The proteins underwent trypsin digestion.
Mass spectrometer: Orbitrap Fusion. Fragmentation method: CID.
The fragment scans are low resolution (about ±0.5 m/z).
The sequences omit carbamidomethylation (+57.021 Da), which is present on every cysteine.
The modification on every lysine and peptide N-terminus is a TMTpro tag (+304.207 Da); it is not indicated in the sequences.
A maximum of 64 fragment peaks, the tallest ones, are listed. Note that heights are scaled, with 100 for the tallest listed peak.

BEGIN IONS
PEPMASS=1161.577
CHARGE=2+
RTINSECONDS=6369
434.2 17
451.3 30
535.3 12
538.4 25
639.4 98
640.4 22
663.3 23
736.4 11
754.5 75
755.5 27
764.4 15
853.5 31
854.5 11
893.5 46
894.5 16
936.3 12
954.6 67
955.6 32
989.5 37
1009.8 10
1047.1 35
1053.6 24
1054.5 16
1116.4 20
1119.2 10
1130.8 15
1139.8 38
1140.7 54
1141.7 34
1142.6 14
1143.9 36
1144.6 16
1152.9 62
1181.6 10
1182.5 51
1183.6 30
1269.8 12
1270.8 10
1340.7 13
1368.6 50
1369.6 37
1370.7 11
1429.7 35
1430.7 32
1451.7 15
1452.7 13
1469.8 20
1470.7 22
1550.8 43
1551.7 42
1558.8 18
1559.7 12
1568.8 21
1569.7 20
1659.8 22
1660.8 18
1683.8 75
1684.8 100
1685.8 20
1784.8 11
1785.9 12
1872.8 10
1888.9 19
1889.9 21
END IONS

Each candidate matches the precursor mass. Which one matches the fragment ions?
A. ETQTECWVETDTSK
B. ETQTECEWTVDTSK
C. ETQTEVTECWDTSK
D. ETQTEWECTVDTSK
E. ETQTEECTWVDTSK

The answer is B, ETQTECEWTVDTSK. Number of matched b and y ions: 19 for A, 24 for B, 17 for C, 21 for D and 21 for E.

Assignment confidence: 99%
What each peak is: b1 = 434.2 | y1 = 451.3 | b2 = 535.3 | y2 = 538.4 | y3 = 639.4 | y3 isotope = 640.4 | b3 = 663.3 | a4 or y4-18 = 736.4 | y4 = 754.5 | y4 isotope = 755.5 | b4 = 764.4 | y5 = 853.5 | y5 isotope = 854.5 | b5 = 893.5 | y6 = 954.6 | y6 isotope = 955.6 | b6 = 1053.6 | b6 isotope = 1054.5 | y7 = 1140.7 | y7 isotope = 1141.7 | precursor-18(2+) = 1152.9 | b7 = 1182.5 | b7 isotope = 1183.6 | y8 = 1269.8 | y8 isotope = 1270.8 | b8 = 1368.6 | b8 isotope = 1369.6 | y9 = 1429.7 | y9 isotope = 1430.7 | b9-18 = 1451.7 | b9-18 isotope = 1452.7 | b9 = 1469.8 | b9 isotope = 1470.7 | b10-18 = 1550.8 | b10-18 isotope = 1551.7 | y10 = 1558.8 | y10 isotope = 1559.7 | b10 = 1568.8 | b10 isotope = 1569.7 | y11 = 1659.8 | y11 isotope = 1660.8 | b11 = 1683.8 | b12 = 1784.8 | b12 isotope = 1785.9 | y13 = 1888.9 | y13 isotope = 1889.9